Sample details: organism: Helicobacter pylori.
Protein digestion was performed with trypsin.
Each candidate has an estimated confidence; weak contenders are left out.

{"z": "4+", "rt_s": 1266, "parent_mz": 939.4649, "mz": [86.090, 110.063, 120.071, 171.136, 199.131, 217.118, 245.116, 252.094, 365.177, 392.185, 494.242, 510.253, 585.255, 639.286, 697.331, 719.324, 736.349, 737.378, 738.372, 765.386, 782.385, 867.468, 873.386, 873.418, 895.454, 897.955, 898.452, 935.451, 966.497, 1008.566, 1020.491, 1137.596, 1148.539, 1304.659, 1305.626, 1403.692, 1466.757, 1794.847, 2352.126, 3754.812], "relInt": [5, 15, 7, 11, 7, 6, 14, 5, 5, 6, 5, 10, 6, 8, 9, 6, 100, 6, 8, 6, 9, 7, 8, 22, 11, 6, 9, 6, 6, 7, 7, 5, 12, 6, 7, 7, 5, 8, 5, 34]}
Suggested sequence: VVGFGSNHLIEAIELEDHPFFVGVQFHPEFTSR (prob. 90%)
Mods: none
Calculated mass: 3753.8580 Da
Error: -7.3 ppm
Backbone bonds with an ion: 9 of 32
Species: Helicobacter pylori
Order taken from the database: V1-E14, L15-D17, P19-F21, G23-V24, P28-R33
Assignments: y6-NH3 at 719.324; y6 at 736.349; y7 at 873.418; y15++ at 897.955; y15++ isotope at 898.452; y16++ at 966.497; y8 at 1020.491; y9 at 1148.539; y11 at 1304.659; y12 at 1403.692; b14 at 1466.757; b21 at 2352.126